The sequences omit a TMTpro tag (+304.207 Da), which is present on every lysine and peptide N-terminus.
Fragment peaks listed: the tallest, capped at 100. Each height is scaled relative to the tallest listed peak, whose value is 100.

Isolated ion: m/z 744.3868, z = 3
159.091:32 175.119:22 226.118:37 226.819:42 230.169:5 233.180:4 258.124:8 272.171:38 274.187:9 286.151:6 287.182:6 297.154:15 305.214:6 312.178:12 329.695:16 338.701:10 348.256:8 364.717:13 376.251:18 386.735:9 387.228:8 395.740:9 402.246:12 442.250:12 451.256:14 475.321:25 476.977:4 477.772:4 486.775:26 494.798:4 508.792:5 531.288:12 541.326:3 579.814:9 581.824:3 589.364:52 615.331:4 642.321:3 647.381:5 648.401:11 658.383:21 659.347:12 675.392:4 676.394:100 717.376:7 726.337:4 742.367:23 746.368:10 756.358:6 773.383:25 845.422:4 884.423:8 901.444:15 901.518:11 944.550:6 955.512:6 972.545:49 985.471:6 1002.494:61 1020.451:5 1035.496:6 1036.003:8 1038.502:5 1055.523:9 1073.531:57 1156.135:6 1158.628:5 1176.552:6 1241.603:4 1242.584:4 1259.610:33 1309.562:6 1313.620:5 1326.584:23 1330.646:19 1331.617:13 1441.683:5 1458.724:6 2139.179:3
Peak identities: y1 at 175.119; y2 at 274.187; y3 at 402.246; y4 at 531.288; y5 at 659.347; y6 at 773.383; y7 at 901.444; y8 at 1002.494; y9 at 1073.531; y10 at 1259.610; y11 at 1330.646; y12 at 1458.724; b1 at 376.251; b2 at 475.321; b3 at 589.364; b4 at 676.394; b7 at 972.545; b8 at 1158.628; y5-NH3 at 642.321; y6-NH3 at 756.358; y7-NH3 at 884.423; y8-NH3 at 985.471; y9-H2O at 1055.523; y10-H2O at 1241.603; y10-NH3 at 1242.584; y11-NH3 at 1313.620; y12-NH3 at 1441.683; b4-H2O at 658.383; b7-NH3 at 955.512; a1 at 348.256; a4 at 648.401; a7 at 944.550; int(PQ) at 226.118; int(AW) at 258.124; int(PQA) at 297.154; W immonium at 159.091; cleaved tag at 305.214
Sequence: AVNSPQAWATQNQEQVR
Confidence: 99%
Other candidates: none found
Molecular formula: C89[13C]7H152N28[15N]2O31 | Theoretical neutral mass: 2230.1415 Da | Mass error: -1.3 ppm | Cleavages seen: 16 of 16 | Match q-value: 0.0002 | Protein match: Zinc carboxypeptidase-related protein (Bd2418, Q6MKH4) | Species: Bdellovibrio bacteriovorus | Neutral mass: 2230.139 Da | Order not shown by the fragments: none
Further peaks fit a co-eluting peptide: YYDLGMEHR, 2+, precursor 744.37. Ions: y2 at 312.178; y6 at 742.367; b3 at 746.368; y8 at 1020.451; b7 at 1176.552

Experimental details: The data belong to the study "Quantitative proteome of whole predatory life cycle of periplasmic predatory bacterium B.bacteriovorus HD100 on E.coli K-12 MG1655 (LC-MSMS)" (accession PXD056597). The sample originates from Bdellovibrio bacteriovorus HD100. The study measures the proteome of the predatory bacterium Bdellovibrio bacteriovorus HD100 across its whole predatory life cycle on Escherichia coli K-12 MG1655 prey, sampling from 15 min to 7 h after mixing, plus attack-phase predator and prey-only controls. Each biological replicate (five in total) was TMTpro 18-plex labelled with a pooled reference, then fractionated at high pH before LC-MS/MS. Conditions of this sample: strain: HD100 and K-12 MG1655; material: cell pellet; genotype: wild type; medium: Ca/HEPES buffer. Digest: trypsin. Acquisition was done on Orbitrap Fusion Lumos.